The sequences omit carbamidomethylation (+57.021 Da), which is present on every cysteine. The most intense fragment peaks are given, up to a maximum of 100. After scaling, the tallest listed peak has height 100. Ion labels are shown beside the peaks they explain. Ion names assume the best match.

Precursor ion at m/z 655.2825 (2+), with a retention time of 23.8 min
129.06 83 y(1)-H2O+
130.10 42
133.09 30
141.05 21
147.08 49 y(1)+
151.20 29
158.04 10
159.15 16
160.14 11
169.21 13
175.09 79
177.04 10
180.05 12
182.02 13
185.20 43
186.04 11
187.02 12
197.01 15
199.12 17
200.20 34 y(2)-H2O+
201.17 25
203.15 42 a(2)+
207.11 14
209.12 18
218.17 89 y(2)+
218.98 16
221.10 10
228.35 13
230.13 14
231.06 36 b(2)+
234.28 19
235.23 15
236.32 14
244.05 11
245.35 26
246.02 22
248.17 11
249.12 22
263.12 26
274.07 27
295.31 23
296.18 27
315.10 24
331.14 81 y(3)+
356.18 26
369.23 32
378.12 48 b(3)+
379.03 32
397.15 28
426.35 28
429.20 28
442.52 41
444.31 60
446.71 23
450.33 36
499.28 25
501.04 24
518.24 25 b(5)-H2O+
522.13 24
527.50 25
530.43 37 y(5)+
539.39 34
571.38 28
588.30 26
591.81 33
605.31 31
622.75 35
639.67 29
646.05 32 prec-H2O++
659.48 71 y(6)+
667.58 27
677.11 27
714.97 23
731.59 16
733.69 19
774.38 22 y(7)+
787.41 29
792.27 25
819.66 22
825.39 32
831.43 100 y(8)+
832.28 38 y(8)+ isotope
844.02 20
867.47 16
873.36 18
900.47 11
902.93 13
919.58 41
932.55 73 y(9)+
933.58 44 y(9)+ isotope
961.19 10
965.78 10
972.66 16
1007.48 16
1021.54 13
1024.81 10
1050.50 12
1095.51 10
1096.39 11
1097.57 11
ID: DDM[Oxidation]TGDEAQIAK [99%]
PTMs: oxidation on M3
Precursor error: +0.1 ppm
Explained intensity: 33%
Bonds covered: 9 of 11
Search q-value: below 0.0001
Protein's organism: Mycolicibacterium smegmatis
Neutral mass: 1308.550 Da

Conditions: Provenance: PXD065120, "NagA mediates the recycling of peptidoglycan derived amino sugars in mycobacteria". In terms of species, the sample is from Mycolicibacterium smegmatis. Conditions of this sample: material: whole cells; medium: Middlebrook 7H9; time: mid-exponential phase (OD600 0.8); genotype: wild type. Peptides were produced with trypsin as the protease. Tandem mass spectra were obtained on Orbitrap Fusion. MS2 resolution: low (0.5 m/z tolerance).